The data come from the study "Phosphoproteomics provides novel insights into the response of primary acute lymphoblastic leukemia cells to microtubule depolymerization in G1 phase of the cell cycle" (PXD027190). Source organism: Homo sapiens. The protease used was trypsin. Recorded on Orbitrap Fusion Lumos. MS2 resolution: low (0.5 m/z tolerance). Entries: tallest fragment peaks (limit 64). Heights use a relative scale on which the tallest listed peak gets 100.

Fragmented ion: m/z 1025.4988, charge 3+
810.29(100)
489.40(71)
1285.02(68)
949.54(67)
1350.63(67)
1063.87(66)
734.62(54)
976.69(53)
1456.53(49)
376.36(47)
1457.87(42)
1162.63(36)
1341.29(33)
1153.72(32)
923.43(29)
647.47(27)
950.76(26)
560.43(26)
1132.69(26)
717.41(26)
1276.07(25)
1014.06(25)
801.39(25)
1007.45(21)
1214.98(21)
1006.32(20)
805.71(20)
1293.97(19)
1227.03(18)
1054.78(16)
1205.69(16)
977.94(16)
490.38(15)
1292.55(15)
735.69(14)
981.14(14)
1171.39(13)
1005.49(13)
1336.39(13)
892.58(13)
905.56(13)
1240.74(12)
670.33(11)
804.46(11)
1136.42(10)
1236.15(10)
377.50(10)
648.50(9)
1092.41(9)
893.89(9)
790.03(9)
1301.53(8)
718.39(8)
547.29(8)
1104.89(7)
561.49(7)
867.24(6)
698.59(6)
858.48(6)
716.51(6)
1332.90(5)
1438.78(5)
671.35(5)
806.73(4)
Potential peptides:
* [TMT6plex]-SDDGLSTASS[Phospho]PEPGTSDLVGSASSALK[TMT6plex]	60%
* [TMT6plex]-SDDGLSTAS[Phospho]SPEPGTSDLVGSASSALK[TMT6plex]	30%
The site of the modification is ambiguous.
Taxon: Homo sapiens
Ion assignments (first sequence): 376.36: y1 | 377.50: y1 13C | 489.40: y2 | 490.38: y2 13C | 547.29: b3 | 560.43: y3 | 561.49: y3 13C | 647.47: y4 | 648.50: y4 13C | 716.51: y5-H2O | 717.41: b5 | 718.39: b5 13C | 734.62: y5 | 735.69: y5 13C | 804.46: b6 | 805.71: y6 or b14++ | 810.29: y15++ | 892.58: y7 | 905.56: b7 | 923.43: y17++ | 949.54: y8 | 976.69: b8 | 1014.06: b18++ | 1054.78: b19-H2O++ | 1063.87: b19++ | 1092.41: b20++ | 1132.69: b10-H3PO4 | 1136.42: y21++ | 1171.39: b22++ or y22-NH3++ | 1205.69: b23-H2O++ | 1214.98: b23++ | 1236.15: y23++ | 1293.97: b25++ | 1301.53: b26-H3PO4++ | 1341.29: b26-H2O++ | 1438.78: b12-H2O | 1456.53: b12